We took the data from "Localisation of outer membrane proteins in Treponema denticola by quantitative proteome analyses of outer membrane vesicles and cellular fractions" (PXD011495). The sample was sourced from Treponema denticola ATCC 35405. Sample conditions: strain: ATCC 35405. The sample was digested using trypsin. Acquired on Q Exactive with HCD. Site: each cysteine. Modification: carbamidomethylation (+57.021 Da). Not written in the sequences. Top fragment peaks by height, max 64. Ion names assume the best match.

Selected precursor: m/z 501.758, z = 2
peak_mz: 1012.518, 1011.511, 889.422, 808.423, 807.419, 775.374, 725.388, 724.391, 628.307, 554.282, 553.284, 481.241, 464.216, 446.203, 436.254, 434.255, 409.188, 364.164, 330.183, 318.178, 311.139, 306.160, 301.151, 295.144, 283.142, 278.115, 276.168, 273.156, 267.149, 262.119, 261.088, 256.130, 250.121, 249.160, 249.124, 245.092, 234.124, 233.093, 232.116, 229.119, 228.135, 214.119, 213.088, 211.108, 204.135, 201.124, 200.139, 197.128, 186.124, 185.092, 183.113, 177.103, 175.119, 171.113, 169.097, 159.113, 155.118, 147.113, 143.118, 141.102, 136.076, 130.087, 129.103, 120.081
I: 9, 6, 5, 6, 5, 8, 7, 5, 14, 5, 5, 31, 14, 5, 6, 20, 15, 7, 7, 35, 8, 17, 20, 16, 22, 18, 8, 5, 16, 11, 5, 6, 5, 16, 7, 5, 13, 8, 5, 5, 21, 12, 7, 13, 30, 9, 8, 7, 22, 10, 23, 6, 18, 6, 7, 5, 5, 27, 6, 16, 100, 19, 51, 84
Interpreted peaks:
147.113: y1 +K
204.135: y2 +G
318.178: y3 +N
481.241: y4 +Y
628.307: y5 +F
775.374: y6 +F
889.422: y7 +N
228.135: b2 +IN
129.103: y1-H2O
130.087: y1-NH3
186.124: y2-H2O
301.151: y3-NH3
464.216: y4-NH3
211.108: b2-NH3
200.139: a2
234.124: int. NF-CO
250.121: int. YN-CO
262.119: int. NF
267.149: int. FF-CO
278.115: int. YN
283.142: int. FY-CO
295.144: int. FF
311.139: int. FY
409.188: int. NFF
120.081: Imm-F
136.076: Imm-Y
Leading candidate: INFFYNGK, 99%
Modified residues: none
Calculated mass: 1001.4971 Da
Matched intensity: 66%
Bonds covered: 7 of 7
Source protein: DUF306 domain-containing protein (TDE_0649, Q73PZ5)
Location: 23-30